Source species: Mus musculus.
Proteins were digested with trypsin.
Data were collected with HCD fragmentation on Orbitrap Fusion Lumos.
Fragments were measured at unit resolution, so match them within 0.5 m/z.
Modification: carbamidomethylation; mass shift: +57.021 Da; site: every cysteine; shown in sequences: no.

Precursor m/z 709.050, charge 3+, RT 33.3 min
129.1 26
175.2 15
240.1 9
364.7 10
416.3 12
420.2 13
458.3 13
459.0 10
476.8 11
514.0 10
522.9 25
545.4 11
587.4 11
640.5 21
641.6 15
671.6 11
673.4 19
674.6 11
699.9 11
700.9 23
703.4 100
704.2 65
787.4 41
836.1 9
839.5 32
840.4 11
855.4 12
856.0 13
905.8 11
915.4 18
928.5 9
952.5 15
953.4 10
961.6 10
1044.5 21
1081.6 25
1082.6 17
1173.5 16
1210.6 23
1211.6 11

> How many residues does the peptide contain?
A total of 17 residues.

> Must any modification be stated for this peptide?
No modifications to list.

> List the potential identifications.
LRQLEAQLEEKNQELQR - 0.99

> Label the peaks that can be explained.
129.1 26 ?
175.2 15 y1
240.1 9 ?
364.7 10 ?
416.3 12 y3
420.2 13 b7++
458.3 13 y7++
459.0 10 ?
476.8 11 b8++
514.0 10 y8-H2O++
522.9 25 y8++
545.4 11 y4
587.4 11 y9++
640.5 21 ?
641.6 15 ?
671.6 11 y16+++
673.4 19 y5
674.6 11 y5 13C
699.9 11 ?
700.9 23 ?
703.4 100 prec-H2O+++
704.2 65 ?
787.4 41 y6
836.1 9 ?
839.5 32 b7
840.4 11 b7 13C
855.4 12 b14++ or y14-H2O++
856.0 13 ?
905.8 11 ?
915.4 18 y7
928.5 9 y15++
952.5 15 b8
953.4 10 b8 13C
961.6 10 ?
1044.5 21 y8
1081.6 25 b9
1082.6 17 b9 13C
1173.5 16 y9
1210.6 23 b10
1211.6 11 b10 13C